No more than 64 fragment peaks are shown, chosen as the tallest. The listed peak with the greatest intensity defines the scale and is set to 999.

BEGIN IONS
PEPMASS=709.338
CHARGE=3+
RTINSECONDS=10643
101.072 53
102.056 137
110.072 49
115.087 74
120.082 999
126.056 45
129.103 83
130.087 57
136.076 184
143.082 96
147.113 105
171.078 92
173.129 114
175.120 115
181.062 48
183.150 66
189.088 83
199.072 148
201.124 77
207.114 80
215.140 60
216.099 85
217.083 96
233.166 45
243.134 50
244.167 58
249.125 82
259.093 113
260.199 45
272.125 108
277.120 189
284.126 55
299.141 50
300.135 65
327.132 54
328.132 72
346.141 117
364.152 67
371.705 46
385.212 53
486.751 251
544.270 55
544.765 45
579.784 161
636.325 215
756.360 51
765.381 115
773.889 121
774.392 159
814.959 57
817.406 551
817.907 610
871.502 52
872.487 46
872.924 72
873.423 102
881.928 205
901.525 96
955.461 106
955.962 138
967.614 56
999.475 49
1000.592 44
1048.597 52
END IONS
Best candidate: ESFESQFLADTERFYTR
P(correct): 99%
Runners-up: none in contention
Modifications: none | Elemental formula: C95H136N24O32 | Source protein: Cullin-1 (CUL1, Q13616) | Protein's organism: Homo sapiens | Measured neutral mass: 2124.992 Da
What each peak is:
101.07  imm. Q
102.06  a1
120.08  imm. F
136.08  imm. Y
175.12  y1
189.09  a2
199.07  b2-H2O
216.10  int(SQ)
217.08  b2
249.13  int(FE-CO)
277.12  int(FE)
346.14  b3-H2O
364.15  b3
371.71  y5++
486.75  y7++
544.27  y8++
579.78  y9++
636.33  y10++
765.38  y12-NH3++
773.89  y12++
774.39  y12++ M+1
817.41  y13++
817.91  y13++ M+1
872.92  y14-H2O++
873.42  y14-H2O++ M+1
881.93  y14++
955.46  y15++
955.96  y15++ M+1

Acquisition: Organism: Homo sapiens. Conditions of this sample: method: Q Exactive, LC-MS/MS. Digestion enzyme: trypsin. Note that fragmentation was by HCD.